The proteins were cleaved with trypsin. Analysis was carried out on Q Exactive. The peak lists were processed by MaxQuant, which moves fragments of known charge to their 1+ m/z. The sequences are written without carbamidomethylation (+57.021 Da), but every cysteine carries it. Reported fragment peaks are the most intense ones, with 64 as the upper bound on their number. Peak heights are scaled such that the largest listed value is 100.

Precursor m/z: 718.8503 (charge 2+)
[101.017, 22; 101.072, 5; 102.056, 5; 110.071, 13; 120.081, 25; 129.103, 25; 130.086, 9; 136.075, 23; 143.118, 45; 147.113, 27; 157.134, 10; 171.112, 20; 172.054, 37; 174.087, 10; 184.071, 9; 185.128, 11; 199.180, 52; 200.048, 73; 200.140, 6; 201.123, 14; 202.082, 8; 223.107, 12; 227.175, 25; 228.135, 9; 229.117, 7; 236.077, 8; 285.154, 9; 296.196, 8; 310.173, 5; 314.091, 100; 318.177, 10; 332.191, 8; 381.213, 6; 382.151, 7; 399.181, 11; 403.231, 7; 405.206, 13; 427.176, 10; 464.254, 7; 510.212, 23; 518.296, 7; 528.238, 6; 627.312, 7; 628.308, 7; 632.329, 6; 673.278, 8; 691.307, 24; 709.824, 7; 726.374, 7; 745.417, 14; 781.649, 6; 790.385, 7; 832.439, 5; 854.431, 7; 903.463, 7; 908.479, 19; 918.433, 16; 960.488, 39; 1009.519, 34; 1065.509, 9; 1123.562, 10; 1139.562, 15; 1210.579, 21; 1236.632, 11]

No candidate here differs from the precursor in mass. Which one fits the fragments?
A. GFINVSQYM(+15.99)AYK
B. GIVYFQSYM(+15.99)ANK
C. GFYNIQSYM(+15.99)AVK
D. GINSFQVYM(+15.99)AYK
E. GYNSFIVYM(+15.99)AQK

D
Per candidate, the matched b and y ions number 5 for A, 3 for B, 3 for C, 9 for D and 1 for E.

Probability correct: 99%
Annotated peaks: 101.072 (imm(Q)); 120.081 (imm(F)); 129.103 (y1-18); 130.086 (y1-17); 136.075 (imm(Y)); 143.118 (a2); 147.113 (y1); 171.112 (b2); 285.154 (b3); 310.173 (y2); 381.213 (y3); 627.312 (y5-64); 691.307 (y5); 790.385 (y6); 918.433 (y7); 1065.509 (y8)